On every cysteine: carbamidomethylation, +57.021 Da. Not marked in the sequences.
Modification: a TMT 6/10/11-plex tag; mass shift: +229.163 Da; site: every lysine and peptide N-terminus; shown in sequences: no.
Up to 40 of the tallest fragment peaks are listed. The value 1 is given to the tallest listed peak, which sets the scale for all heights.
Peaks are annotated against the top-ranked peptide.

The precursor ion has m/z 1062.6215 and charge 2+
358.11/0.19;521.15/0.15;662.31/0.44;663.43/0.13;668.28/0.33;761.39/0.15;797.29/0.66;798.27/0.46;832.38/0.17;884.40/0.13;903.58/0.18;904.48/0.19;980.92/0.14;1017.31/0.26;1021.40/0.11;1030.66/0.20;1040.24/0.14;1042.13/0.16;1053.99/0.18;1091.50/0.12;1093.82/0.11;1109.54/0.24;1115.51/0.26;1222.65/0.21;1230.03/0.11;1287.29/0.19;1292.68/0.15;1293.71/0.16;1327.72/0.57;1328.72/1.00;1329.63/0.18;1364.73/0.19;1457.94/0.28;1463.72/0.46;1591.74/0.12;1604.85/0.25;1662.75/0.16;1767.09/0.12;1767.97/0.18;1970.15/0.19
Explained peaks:
mz,ion
662.31,y5+
761.39,y6+
832.38,y7+
903.58,y8+
1327.72,y12+
1767.09,y15+
884.40,y15++
358.11,b1+
521.15,b2+
668.28,b3+
797.29,b4+
1292.68,b9+
1091.50,b7-NH3+
663.43,y5+ isotope
Match: QYFEPLTLAAVGAASK
Posterior probability: 0.90
Calculated monoisotopic mass: 2123.2032 Da
Error: +11.9 ppm
Share of listed intensity explained: 36%
Cleavages seen: 8 of 15
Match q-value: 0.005
From protein: Talin-1 (TLN1, Q9Y490)
Neutral mass: 2123.228 Da
Order taken from the database: P5-L8, G12-K16

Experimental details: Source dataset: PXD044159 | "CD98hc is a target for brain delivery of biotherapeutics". The specimen is from Homo sapiens. Protease used: trypsin. The instrument was Orbitrap Fusion, and the fragmentation method was CID. Fragment tolerance: 0.5 m/z.